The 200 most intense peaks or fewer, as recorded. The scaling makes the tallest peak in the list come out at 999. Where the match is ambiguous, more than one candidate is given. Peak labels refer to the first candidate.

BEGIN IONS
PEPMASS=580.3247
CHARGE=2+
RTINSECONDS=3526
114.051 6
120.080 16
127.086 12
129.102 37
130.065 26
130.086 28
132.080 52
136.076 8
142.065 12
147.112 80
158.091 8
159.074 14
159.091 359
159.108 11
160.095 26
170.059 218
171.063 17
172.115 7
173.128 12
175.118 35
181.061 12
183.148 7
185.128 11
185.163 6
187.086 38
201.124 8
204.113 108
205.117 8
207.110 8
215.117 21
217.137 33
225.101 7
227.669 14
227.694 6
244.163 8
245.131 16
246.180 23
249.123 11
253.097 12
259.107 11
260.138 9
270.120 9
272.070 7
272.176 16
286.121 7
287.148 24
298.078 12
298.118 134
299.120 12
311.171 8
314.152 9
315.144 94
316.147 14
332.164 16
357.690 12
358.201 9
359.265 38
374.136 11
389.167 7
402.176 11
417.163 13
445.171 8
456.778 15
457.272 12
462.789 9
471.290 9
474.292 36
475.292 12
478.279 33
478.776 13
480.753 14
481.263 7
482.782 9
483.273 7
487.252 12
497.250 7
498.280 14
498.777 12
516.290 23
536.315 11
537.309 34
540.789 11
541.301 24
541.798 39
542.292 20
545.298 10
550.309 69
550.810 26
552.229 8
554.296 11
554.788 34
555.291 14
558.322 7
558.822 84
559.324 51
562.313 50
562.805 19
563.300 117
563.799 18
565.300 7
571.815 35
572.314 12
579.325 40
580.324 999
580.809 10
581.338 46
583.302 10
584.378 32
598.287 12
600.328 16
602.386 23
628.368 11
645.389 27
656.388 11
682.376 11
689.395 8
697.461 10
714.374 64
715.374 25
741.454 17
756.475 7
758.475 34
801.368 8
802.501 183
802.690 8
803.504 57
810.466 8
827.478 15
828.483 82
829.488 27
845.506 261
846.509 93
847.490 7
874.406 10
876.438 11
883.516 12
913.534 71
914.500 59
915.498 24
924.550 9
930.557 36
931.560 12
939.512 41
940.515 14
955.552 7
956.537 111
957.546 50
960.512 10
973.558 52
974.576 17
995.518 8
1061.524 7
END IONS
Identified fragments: {"129.10": "y1-H2O+", "130.09": "y1-NH3+", "147.11": "y1+", "159.09": "imm(W)", "160.10": "imm(W) M+1", "173.13": "int(SL-CO)", "201.12": "int(SL)", "246.18": "y2+", "287.15": "a2+", "298.12": "b2-NH3+", "299.12": "b2-NH3+ M+1", "315.14": "b2+", "316.15": "b2+ M+1", "359.27": "y3+", "402.18": "b3+", "474.29": "y4+", "475.29": "y4+ M+1", "478.28": "y8-H2O++", "487.25": "int(SLK(carb)D)", "497.25": "b4-H2O+", "571.82": "p-NH3++", "572.31": "p-NH3++ M+1", "580.32": "p++", "628.37": "y5-NH3+", "645.39": "y5+", "741.45": "y6-NH3+", "758.48": "y6+", "828.48": "y7-NH3+", "829.49": "y7-NH3+ M+1", "845.51": "y7+", "846.51": "y7+ M+1", "955.55": "y8-H2O+", "956.54": "y8-NH3+", "957.55": "y8-NH3+ M+1", "973.56": "y8+", "995.52": "b8-H2O+"}
First choice: WQSLK(carb)DLVK
Estimated confidence: 90%
Mods: carbamylation on K5 | Mass error: -4.2 ppm | Share of listed intensity explained: 51% | Protein match: Heterogeneous nuclear ribonucleoprotein M (HNRNPM, P52272) | Protein's organism: Homo sapiens | Neutral mass: 1158.635 Da | Residues the ladder does not order: none

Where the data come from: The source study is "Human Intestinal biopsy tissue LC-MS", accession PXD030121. Organism(s): Homo sapiens. Proteomic analysis of colon biopsy tissue from ulcerative colitis patients, comparing responders and non-responders to infliximab, and severe versus mild disease without infliximab history. The aim is to identify candidate drug targets and predictors of non-response to infliximab. The sample: material: colon biopsy tissue; clinical group: severe ulcerative colitis; treatment: none (no infliximab history). Enzyme: trypsin. Instrument: Orbitrap Exploris 480, HCD.